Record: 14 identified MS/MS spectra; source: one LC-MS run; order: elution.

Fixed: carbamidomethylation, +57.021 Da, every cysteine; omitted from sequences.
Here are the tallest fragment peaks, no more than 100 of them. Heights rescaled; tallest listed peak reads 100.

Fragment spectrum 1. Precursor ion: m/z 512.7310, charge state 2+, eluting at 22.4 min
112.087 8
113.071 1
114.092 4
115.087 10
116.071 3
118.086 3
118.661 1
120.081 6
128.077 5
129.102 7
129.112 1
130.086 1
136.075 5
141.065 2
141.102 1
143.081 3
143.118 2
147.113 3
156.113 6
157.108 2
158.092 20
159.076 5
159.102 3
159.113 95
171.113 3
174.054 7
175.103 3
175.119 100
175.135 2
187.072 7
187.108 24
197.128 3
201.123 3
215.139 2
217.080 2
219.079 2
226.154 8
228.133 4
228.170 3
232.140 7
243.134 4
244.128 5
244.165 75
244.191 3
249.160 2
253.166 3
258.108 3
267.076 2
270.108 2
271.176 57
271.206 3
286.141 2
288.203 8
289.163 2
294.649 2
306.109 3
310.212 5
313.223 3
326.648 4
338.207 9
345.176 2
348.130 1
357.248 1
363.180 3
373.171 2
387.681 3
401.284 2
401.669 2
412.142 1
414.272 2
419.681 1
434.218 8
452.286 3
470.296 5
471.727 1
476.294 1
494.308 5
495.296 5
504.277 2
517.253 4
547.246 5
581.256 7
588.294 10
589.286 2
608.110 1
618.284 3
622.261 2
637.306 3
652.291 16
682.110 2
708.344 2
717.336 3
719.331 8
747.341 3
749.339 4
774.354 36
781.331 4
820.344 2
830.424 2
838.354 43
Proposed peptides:
1) SVGEAM(+15.99)AMGR, probability 99%
Fragment assignments: 175.12 is y1+, 159.11 is a2+, 838.35 is y8+, 774.35 is y8-CH4SO+, 187.11 is b2+, 158.09 is y1-NH3+, 652.29 is y6+, 588.29 is y6-CH4SO+, 434.22 is y4+, 112.09 is imm(R-NH3), 581.26 is y5+, 232.14 is y2+, 187.07 is int GE, 244.13 is b3+, 159.08 is int GE-CO, 326.65 is y6++, 781.33 is y7+, 517.25 is y5-CH4SO+, 258.11 is int GEA, 363.18 is y3+, 717.34 is y7-CH4SO+, 387.68 is y8-CH4SO++, 345.18 is a4+, 219.08 is int AM(+15.99), 157.11 is y1-H2O+, 294.65 is y6-CH4SO++, 286.14 is int VGE, 373.17 is b4+, 820.34 is y8-H2O+, 129.11 is imm(R), 419.68 is y8++

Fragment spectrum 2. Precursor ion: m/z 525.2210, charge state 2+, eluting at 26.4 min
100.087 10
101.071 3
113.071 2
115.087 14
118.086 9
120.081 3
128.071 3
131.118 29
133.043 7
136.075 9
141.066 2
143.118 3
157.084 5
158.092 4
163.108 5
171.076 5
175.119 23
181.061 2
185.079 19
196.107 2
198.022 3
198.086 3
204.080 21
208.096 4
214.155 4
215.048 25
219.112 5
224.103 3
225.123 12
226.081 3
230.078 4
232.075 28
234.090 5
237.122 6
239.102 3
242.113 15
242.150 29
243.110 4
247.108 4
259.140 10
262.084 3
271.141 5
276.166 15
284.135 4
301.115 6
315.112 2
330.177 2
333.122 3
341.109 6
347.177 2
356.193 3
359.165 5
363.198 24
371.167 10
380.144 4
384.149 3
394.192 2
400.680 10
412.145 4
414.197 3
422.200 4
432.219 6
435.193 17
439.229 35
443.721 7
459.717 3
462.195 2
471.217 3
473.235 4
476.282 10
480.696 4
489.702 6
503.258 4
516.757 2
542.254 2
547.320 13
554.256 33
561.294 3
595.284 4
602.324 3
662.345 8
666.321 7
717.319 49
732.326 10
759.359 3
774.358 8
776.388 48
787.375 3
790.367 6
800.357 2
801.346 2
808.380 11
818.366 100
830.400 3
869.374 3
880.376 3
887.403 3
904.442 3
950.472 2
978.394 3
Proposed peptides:
1) ACTYDYTR, probability 99%
Fragment assignments: 818.37 is y6+, 717.32 is y5+, 439.23 is y3+, 554.26 is y4+, 232.08 is b2+, 175.12 is y1+, 204.08 is a2+, 276.17 is y2+, 259.14 is y2-NH3+, 400.68 is y6-H2O++, 136.08 is imm(Y), 133.04 is imm(C(cam)), 489.70 is y7++, 359.17 is y5++, 234.09 is int CT-CO, 380.14 is int TYD, 422.20 is y3-NH3+, 480.70 is y7-H2O++, 158.09 is y1-NH3+, 262.08 is int CT, 333.12 is b3+, 978.39 is y7+, 801.35 is y6-NH3+, 800.36 is y6-H2O+, 315.11 is b3-H2O+

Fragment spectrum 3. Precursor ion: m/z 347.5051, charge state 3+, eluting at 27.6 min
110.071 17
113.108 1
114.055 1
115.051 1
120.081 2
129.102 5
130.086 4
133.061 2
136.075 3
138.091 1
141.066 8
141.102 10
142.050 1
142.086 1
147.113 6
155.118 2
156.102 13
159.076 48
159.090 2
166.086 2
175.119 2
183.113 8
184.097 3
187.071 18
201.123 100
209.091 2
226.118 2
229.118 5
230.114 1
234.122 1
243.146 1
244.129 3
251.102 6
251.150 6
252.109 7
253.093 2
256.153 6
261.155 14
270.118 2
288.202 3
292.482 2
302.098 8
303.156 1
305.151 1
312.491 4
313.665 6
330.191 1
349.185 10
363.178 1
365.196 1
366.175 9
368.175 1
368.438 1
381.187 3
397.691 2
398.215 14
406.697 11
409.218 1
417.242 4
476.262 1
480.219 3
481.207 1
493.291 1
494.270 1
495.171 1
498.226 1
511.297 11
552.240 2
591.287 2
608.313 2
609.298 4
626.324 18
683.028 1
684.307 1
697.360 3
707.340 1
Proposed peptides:
1) DIDADLHNK, probability 99%
Fragment assignments: 201.12 is a2+, 159.08 is int DA-CO, 626.32 is y5+, 187.07 is int DA, 110.07 is imm(H), 261.16 is y2+, 398.22 is y3+, 511.30 is y4+, 406.70 is y7++, 349.19 is y6++, 366.18 is int DLH, 302.10 is int DAD, 252.11 is int HN, 313.67 is y5++, 256.15 is y4++, 147.11 is y1+, 251.15 is int LH, 129.10 is y1-H2O+, 229.12 is b2+, 609.30 is y5-NH3+, 130.09 is y1-NH3+, 480.22 is int DLHN, 381.19 is y3-NH3+, 697.36 is y6+, 244.13 is y2-NH3+, 397.69 is y7-H2O++, 608.31 is y5-H2O+, 243.15 is y2-H2O+, 494.27 is y4-NH3+, 305.15 is y5-NH3++

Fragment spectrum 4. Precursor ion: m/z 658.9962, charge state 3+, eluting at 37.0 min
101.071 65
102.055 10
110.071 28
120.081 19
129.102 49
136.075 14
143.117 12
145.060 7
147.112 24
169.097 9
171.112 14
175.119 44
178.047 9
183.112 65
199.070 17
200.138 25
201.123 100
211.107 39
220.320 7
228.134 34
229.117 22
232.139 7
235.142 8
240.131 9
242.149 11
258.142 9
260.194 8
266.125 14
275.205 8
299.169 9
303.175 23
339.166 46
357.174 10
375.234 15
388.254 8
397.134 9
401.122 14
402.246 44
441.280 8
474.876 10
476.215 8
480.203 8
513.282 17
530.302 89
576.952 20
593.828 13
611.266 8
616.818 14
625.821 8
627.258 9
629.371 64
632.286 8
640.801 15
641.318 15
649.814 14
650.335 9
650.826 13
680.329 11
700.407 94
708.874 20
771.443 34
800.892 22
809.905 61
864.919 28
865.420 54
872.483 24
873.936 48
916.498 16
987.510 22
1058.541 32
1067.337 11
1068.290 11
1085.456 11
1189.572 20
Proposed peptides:
1) EVQSDTEKADTAAVQVQR, probability 99%
Fragment assignments: 201.12 is a2+, 700.41 is y6+, 530.30 is y4+, 101.07 is imm(Q), 629.37 is y5+, 809.91 is y15++, 865.42 is y16-NH3++, 873.94 is y16++, 339.17 is b3-H2O+, 402.25 is y3+, 175.12 is y1+, 211.11 is b2-H2O+, 228.13 is int VQ, 771.44 is y7+, 1058.54 is y10+, 864.92 is y16-H2O++, 200.14 is int KA, 872.48 is y8+, 303.18 is y2+, 229.12 is b2+, 800.89 is y15-H2O++, 987.51 is y9+, 708.87 is y13++, 513.28 is y4-NH3+, 171.11 is int AV, 593.83 is y11++, 143.12 is int AV-CO, 1085.46 is b10-H2O+, 242.15 is int AAV, 357.17 is b3+, 102.06 is a1+, 299.17 is int AVQ, 258.14 is int EK, 240.13 is int EK-H2O

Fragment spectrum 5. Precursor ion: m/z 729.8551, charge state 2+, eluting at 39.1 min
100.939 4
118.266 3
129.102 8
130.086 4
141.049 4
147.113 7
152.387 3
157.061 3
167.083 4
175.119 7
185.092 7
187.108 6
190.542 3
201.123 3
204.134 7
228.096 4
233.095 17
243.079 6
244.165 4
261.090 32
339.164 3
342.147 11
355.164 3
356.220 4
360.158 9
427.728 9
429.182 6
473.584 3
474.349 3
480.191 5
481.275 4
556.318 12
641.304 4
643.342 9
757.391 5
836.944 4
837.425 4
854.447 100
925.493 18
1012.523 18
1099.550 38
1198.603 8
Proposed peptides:
1) EMVSSAPNSPGGVAR, probability 99%
Fragment assignments: 854.45 is y9+, 1099.55 is y12+, 261.09 is b2+, 925.49 is y10+, 1012.52 is y11+, 233.10 is a2+, 556.32 is y6+, 342.15 is b3-H2O+, 643.34 is y7+, 427.73 is y9++, 360.16 is b3+, 1198.60 is y13+, 185.09 is int SP, 175.12 is y1+, 187.11 is int VS, 243.08 is b2-H2O+, 429.18 is b4-H2O+, 757.39 is y8+, 837.43 is y9-NH3+, 167.08 is int SP-H2O

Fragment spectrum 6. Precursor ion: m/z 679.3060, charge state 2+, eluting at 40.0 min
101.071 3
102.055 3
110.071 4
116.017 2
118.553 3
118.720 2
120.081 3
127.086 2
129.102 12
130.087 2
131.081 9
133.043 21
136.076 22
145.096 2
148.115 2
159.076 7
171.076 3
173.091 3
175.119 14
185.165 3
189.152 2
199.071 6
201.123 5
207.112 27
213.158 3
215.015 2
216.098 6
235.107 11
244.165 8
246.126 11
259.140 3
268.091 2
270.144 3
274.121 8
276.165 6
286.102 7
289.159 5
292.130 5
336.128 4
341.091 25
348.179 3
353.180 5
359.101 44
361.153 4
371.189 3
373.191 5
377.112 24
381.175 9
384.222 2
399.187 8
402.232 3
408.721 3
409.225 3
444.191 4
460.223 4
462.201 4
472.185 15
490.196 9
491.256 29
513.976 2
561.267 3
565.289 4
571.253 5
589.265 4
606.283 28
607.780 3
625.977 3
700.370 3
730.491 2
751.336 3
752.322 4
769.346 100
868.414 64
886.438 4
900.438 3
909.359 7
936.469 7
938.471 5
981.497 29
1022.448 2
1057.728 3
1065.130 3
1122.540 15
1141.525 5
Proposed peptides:
1) ESCLVYDSQTR, probability 99%
Fragment assignments: 769.35 is y6+, 868.41 is y7+, 359.10 is b3-H2O+, 491.26 is y4+, 981.50 is y8+, 606.28 is y5+, 377.11 is b3+, 136.08 is imm(Y), 133.04 is imm(C(cam)), 472.19 is b4-H2O+, 175.12 is y1+, 246.13 is int CL-CO, 490.20 is b4+, 274.12 is int CL, 199.07 is b2-H2O+, 276.17 is y2+, 216.10 is int SQ, 1141.53 is y9+, 571.25 is b5-H2O+, 373.19 is int CLV, 462.20 is a4+, 361.15 is int SCL, 752.32 is b6+, 460.22 is int SCLV, 589.27 is b5+, 185.17 is int LV-CO, 102.06 is a1+, 561.27 is a5+, 751.34 is y6-H2O+, 101.07 is imm(Q), 213.16 is int LV, 259.14 is y2-NH3+

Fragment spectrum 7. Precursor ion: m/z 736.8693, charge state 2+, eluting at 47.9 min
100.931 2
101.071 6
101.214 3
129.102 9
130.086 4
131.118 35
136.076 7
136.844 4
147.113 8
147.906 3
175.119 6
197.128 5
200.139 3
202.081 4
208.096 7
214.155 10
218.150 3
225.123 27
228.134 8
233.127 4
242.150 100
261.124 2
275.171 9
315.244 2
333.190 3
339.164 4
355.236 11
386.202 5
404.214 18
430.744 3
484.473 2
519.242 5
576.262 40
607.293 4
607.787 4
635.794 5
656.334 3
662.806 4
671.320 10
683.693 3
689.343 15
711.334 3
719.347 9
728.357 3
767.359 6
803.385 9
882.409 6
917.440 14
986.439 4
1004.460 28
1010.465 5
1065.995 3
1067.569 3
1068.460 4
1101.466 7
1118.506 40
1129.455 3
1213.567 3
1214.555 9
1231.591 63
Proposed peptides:
1) LQLNSNNIGDEGAK, probability 99%
Fragment assignments: 242.15 is b2+, 1231.59 is y12+, 1118.51 is y11+, 576.26 is y6+, 1004.46 is y10+, 225.12 is b2-NH3+, 404.21 is y4+, 689.34 is y7+, 917.44 is y9+, 355.24 is b3+, 671.32 is y13-H2O++, 214.16 is a2+, 1214.56 is y12-NH3+, 275.17 is y3+, 803.39 is y8+, 129.10 is y1-H2O+, 228.13 is int LN, 147.11 is y1+, 101.07 is imm(Q), 386.20 is y4-H2O+, 519.24 is y5+, 607.79 is y12-NH3++, 130.09 is y1-NH3+, 607.29 is y12-H2O++, 202.08 is int NS, 218.15 is y2+, 728.36 is p-NH3++, 200.14 is y2-H2O+

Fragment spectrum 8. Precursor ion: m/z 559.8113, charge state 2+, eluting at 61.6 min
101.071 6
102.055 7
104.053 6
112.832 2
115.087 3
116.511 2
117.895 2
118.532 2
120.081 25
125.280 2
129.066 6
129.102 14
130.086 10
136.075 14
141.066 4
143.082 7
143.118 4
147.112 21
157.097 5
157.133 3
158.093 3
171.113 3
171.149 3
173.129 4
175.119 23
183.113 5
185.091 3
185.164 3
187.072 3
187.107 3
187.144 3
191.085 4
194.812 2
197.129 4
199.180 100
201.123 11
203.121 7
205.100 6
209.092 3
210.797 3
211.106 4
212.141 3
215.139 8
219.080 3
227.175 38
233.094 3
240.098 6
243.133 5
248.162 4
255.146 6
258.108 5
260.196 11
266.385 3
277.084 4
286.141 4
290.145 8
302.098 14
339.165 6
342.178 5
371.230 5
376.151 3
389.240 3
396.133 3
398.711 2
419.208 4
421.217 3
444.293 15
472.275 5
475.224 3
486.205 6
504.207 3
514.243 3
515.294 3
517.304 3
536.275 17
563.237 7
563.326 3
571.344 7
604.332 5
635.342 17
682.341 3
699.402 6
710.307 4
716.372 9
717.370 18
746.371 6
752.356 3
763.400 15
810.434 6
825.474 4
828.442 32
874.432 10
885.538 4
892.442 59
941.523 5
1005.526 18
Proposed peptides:
1) LLEQVM(+15.99)ELK, probability 99%
Fragment assignments: 199.18 is a2+, 892.44 is y7+, 227.18 is b2+, 828.44 is y7-CH4SO+, 147.11 is y1+, 1005.53 is y8+, 635.34 is y5+, 536.28 is y4+, 763.40 is y6+, 129.10 is y1-H2O+, 260.20 is y2+, 130.09 is y1-NH3+, 874.43 is y7-H2O+, 215.14 is int LE-CO, 571.34 is y5-CH4SO+, 102.06 is imm(E), 699.40 is y6-CH4SO+, 240.10 is int EQ-H2O, 101.07 is imm(Q), 746.37 is y6-NH3+, 104.05 is imm(M), 472.28 is y4-CH4SO+, 243.13 is int LE, 941.52 is y8-CH4SO+, 258.11 is int EQ, 371.23 is y3-H2O+, 277.08 is int M(+15.99)E, 389.24 is y3+, 504.21 is int EQVM(+15.99), 376.15 is int VM(+15.99)E

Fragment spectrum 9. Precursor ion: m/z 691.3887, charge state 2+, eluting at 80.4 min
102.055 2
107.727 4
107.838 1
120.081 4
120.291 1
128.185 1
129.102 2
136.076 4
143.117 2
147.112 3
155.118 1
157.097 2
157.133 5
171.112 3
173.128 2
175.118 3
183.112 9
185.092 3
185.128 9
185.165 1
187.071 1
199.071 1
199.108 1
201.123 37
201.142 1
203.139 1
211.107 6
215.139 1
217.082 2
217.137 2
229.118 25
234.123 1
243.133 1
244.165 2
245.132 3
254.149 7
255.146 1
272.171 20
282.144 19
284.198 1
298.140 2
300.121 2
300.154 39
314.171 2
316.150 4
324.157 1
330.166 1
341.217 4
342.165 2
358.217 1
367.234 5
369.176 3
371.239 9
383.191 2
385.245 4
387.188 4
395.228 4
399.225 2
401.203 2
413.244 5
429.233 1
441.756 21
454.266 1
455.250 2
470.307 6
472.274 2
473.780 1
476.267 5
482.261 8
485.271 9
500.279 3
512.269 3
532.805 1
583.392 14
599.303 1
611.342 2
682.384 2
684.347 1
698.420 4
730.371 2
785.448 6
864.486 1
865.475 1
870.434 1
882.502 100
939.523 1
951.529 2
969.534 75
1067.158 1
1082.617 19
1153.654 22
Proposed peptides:
1) EVALSPSDLVVPR, probability 99%
Fragment assignments: 882.50 is y8+, 969.53 is y9+, 300.15 is b3+, 201.12 is a2+, 229.12 is b2+, 1153.65 is y11+, 441.76 is y8++, 272.17 is y2+, 1082.62 is y10+, 282.14 is b3-H2O+, 583.39 is y5+, 485.27 is y9++, 371.24 is y3+, 185.13 is int AL, 482.26 is b5-H2O+, 785.45 is y7+, 470.31 is y4+, 211.11 is b2-H2O+, 157.13 is int AL-CO, 413.24 is b4+, 476.27 is y9-H2O++, 385.25 is a4+, 698.42 is y6+, 316.15 is int SDL, 395.23 is b4-H2O+, 175.12 is y1+, 171.11 is int VA, 185.09 is int SP, 512.27 is int PSDLV, 102.06 is a1+, 951.53 is y9-H2O+, 682.38 is p-H2O++, 157.10 is int SP-CO, 300.12 is int PSD, 611.34 is int PSDLVV, 298.14 is int SDL-H2O, 143.12 is int VA-CO, 864.49 is y8-H2O+, 865.48 is y8-NH3+, 255.15 is y2-NH3+, 532.81 is y10-H2O++, 284.20 is int VAL

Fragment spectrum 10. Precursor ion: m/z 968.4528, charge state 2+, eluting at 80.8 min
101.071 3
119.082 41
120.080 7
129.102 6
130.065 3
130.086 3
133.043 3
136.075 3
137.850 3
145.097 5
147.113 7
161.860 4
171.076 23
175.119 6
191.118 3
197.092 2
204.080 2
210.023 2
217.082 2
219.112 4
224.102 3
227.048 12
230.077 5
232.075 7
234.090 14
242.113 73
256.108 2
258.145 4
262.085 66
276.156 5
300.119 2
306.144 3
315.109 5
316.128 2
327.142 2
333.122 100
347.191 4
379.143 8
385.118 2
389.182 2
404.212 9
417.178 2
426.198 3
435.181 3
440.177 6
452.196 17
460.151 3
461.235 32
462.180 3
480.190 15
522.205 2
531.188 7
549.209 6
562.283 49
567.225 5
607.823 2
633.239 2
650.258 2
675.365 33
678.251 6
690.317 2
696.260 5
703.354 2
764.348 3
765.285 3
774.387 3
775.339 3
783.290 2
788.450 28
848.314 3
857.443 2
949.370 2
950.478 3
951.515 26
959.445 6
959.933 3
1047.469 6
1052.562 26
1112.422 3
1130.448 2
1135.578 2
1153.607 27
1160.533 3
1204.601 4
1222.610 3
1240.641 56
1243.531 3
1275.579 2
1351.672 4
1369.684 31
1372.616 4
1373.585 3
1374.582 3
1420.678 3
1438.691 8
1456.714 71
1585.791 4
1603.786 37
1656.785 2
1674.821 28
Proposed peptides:
1) TCAFSESTTYLLTGGAEK, probability 99%
Fragment assignments: 333.12 is b3+, 1456.71 is y14+, 262.09 is b2+, 1240.64 is y12+, 562.28 is y6+, 1603.79 is y15+, 675.37 is y7+, 461.24 is y5+, 1369.68 is y13+, 788.45 is y8+, 1674.82 is y16+, 1153.61 is y11+, 1052.56 is y10+, 951.52 is y9+, 452.20 is a4+, 480.19 is b4+, 234.09 is a2+, 404.21 is y4+, 379.14 is int CAF, 1438.69 is y14-H2O+, 232.08 is int CA, 147.11 is y1+, 120.08 is imm(F), 678.25 is b6-H2O+, 959.45 is p-H2O++, 549.21 is b5-H2O+, 129.10 is y1-H2O+, 696.26 is b6+, 276.16 is y2+, 567.23 is b5+, 315.11 is b3-H2O+, 1351.67 is y13-H2O+, 258.15 is y2-H2O+, 219.11 is int AF, 347.19 is y3+, 462.18 is b4-H2O+, 136.08 is imm(Y), 130.09 is y1-NH3+, 191.12 is int AF-CO, 133.04 is imm(C(cam)), 765.29 is b7-H2O+, 959.93 is p-NH3++, 1243.53 is b11-H2O+, 306.14 is int AFS, 204.08 is int CA-CO, 1130.45 is b10-H2O+, 217.08 is int SE, 783.29 is b7+

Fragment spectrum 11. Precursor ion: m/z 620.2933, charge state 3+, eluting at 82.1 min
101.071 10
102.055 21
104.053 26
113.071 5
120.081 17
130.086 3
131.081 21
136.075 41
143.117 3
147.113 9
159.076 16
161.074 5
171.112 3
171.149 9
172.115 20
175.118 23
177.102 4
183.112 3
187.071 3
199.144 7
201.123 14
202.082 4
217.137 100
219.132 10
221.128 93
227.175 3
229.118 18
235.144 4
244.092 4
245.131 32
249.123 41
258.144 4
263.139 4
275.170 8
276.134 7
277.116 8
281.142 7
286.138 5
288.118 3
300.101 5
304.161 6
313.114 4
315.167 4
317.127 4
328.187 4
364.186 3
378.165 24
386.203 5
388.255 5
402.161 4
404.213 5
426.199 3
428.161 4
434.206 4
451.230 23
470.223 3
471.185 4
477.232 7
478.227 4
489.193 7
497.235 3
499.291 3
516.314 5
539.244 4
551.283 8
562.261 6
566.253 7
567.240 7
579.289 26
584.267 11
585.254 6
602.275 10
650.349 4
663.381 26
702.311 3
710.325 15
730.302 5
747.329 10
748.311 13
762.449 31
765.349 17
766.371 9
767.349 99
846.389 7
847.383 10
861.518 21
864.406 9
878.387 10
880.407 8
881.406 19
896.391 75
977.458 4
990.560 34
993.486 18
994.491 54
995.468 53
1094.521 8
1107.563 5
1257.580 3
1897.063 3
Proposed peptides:
1) SAENSLYVVEGMQFER, probability 99%
Fragment assignments: 767.35 is y6+, 896.39 is y7+, 995.47 is y8+, 136.08 is imm(Y), 104.05 is imm(M), 579.29 is y4+, 451.23 is y3+, 175.12 is y1+, 131.08 is a2+, 102.06 is imm(E), 229.12 is int VE, 765.35 is b7+, 120.08 is imm(F), 159.08 is b2+, 710.33 is y5+, 201.12 is int SL, 748.31 is b7-NH3+, 584.27 is b6-H2O+, 878.39 is y7-H2O+, 847.38 is b8-NH3+, 747.33 is b7-H2O+, 101.07 is imm(Q), 602.28 is b6+, 171.15 is int VV-CO, 864.41 is b8+, 1094.52 is y9+, 277.12 is int FE, 281.14 is y4-H2O++, 199.14 is int VV, 846.39 is b8-H2O+, 489.19 is b5+, 276.13 is int QF, 304.16 is y2+, 562.26 is y4-NH3+, 585.25 is b6-NH3+, 286.14 is int VEG, 315.17 is int NSL, 402.16 is b4+, 977.46 is y8-H2O+, 317.13 is int GMQ, 328.19 is int VVE, 471.19 is b5-H2O+, 434.21 is y3-NH3+, 235.14 is int YV-CO, 263.14 is int YV, 244.09 is int EN, 202.08 is int NS, 478.23 is int NSLY, 183.11 is int SL-H2O, 187.07 is int EG, 1257.58 is y10+, 364.19 is int SLY, 288.12 is b3+
Apparently also in the isolation window: TFEVVFQQLK/2 at m/z 619.84, with 147.11 is y1+, 249.12 is b2+, 378.17 is b3+, 388.26 is y3+, 477.23 is b4+, 516.31 is y4+, 663.38 is y5+, 762.45 is y6+, 861.52 is y7+, 990.56 is y8+

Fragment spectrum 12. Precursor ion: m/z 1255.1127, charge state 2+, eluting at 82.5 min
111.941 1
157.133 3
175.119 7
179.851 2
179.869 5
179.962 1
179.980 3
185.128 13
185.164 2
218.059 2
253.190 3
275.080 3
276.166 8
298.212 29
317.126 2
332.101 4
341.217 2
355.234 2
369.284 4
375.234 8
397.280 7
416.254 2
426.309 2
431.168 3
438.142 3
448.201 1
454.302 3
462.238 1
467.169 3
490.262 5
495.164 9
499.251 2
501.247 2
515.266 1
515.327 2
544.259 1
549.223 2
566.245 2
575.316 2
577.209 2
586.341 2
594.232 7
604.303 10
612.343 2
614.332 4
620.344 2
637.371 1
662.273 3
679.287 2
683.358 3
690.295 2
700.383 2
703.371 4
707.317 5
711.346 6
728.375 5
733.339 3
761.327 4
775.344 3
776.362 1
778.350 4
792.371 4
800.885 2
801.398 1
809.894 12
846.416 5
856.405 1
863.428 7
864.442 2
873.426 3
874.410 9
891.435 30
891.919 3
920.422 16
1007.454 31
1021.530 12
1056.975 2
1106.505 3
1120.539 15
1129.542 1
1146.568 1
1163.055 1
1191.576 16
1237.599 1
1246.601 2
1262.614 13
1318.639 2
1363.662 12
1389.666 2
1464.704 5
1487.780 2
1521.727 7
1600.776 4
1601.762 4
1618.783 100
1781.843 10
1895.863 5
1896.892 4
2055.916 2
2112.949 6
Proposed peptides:
1) ALLVGCNYPGTTAALSGCVNDVTR, probability 99%
Fragment assignments: 1618.78 is y16+, 1007.45 is y9+, 891.44 is b8+, 298.21 is b3+, 1191.58 is y11+, 920.42 is y8+, 1120.54 is y10+, 1262.61 is y12+, 185.13 is b2+, 1363.66 is y13+, 809.89 is y16++, 1781.84 is y17+, 604.30 is y5+, 874.41 is b8-NH3+, 495.16 is int GCNY, 276.17 is y2+, 375.23 is y3+, 1521.73 is y15+, 175.12 is y1+, 397.28 is b4+, 2112.95 is y20+, 711.35 is b7-NH3+, 490.26 is y4+, 728.38 is b7+, 1464.70 is y14+, 703.37 is y6+, 1601.76 is y16-NH3+, 332.10 is int GCN, 1600.78 is y16-H2O+, 614.33 is b6+, 369.28 is a4+, 438.14 is int CNY, 431.17 is int VGCN, 454.30 is b5+, 275.08 is int CN, 157.13 is a2+, 873.43 is b8-H2O+, 1106.51 is y21++, 218.06 is int GC, 317.13 is int VGC, 1246.60 is p-NH3++, 1056.98 is y20++, 499.25 is int PGTTAA, 1318.64 is b13+, 2055.92 is y19+, 800.89 is y16-H2O++, 586.34 is a6+, 700.38 is a7+, 426.31 is a5+, 1146.57 is b11+, 1163.06 is y22++

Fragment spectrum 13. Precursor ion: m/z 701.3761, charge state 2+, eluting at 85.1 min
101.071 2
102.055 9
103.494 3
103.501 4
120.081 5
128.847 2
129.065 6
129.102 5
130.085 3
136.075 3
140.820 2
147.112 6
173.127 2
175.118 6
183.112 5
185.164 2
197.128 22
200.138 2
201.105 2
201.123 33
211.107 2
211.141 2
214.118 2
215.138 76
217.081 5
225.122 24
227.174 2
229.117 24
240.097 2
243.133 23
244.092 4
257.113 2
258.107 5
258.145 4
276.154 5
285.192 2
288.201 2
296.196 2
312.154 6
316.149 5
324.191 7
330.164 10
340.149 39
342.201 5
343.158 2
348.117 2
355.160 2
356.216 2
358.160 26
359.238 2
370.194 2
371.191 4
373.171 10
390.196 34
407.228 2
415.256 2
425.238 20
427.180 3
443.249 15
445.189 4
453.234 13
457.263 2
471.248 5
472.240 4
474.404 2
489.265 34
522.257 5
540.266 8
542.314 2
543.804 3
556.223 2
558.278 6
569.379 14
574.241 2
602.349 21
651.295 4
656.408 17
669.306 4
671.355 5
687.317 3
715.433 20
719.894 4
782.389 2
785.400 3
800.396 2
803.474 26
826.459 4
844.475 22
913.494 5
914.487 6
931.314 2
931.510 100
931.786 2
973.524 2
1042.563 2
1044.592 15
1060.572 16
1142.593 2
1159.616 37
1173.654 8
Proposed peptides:
1) EIDISELIVNEK, probability 99%
Fragment assignments: 931.51 is y8+, 215.14 is a2+, 340.15 is b3-H2O+, 1159.62 is y10+, 489.27 is y4+, 390.20 is y3+, 201.12 is int IS, 358.16 is b3+, 229.12 is int ID, 225.12 is b2-H2O+, 243.13 is b2+, 844.48 is y7+, 602.35 is y5+, 715.43 is y6+, 443.25 is a4+, 1044.59 is y9+, 453.23 is b4-H2O+, 330.16 is a3+, 373.17 is y3-NH3+, 102.06 is a1+, 540.27 is b5-H2O+, 558.28 is b5+, 147.11 is y1+, 914.49 is y8-NH3+, 342.20 is int IDI, 276.15 is y2+, 316.15 is int DIS, 183.11 is int IS-H2O, 129.10 is y1-H2O+, 471.25 is b4+, 217.08 is int SE, 472.24 is y4-NH3+, 445.19 is int DISE, 826.46 is y7-H2O+, 669.31 is b6-H2O+, 258.15 is y2-H2O+, 244.09 is int NE, 687.32 is b6+, 130.09 is y1-NH3+, 343.16 is int VNE, 782.39 is b7-H2O+, 1142.59 is y10-NH3+, 800.40 is b7+, 173.13 is int IS-CO, 214.12 is int VN, 227.17 is int LI, 356.22 is int ELI

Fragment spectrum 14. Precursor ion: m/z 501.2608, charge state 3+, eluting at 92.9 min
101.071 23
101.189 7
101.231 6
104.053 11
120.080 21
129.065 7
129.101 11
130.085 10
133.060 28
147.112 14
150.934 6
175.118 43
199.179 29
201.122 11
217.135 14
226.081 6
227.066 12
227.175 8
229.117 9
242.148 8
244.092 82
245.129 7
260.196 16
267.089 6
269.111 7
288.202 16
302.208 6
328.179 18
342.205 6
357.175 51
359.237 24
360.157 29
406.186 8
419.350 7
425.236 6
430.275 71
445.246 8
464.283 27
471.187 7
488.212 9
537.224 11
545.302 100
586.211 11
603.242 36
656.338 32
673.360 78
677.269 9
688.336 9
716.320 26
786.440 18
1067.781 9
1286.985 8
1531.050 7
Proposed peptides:
1) DQLMDILQDAAIR, probability 99%
Fragment assignments: 545.30 is y5+, 244.09 is b2+, 673.36 is y6+, 430.28 is y4+, 357.18 is b3+, 175.12 is y1+, 603.24 is b5+, 656.34 is y6-NH3+, 360.16 is int LMD, 199.18 is int IL-CO, 716.32 is b6+, 359.24 is y3+, 101.07 is imm(Q), 786.44 is y7+, 328.18 is y6-H2O++, 288.20 is y2+, 217.14 is int LM-CO, 227.07 is b2-NH3+, 104.05 is imm(M), 586.21 is b5-NH3+, 201.12 is int DI-CO, 488.21 is b4+, 229.12 is int DI, 227.18 is int IL, 242.15 is int QL, 471.19 is b4-NH3+, 245.13 is int LM, 226.08 is b2-H2O+

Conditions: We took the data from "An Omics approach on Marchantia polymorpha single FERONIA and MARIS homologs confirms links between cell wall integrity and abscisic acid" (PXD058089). The sample under study is from Marchantia polymorpha. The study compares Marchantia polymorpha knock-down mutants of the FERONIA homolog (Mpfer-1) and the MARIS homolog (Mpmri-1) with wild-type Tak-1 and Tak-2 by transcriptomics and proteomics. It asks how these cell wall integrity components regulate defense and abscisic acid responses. The sample: run type: fraction series; material: thallus with rhizoids; pooled conditions: Tak-1, Tak-2, Mpfer-1, Mpmri-1; extract: strong cation exchange fractionation; fraction: SCX fraction 5. Proteolysis was carried out with trypsin. Which instrument and fragmentation? Q Exactive Plus and HCD.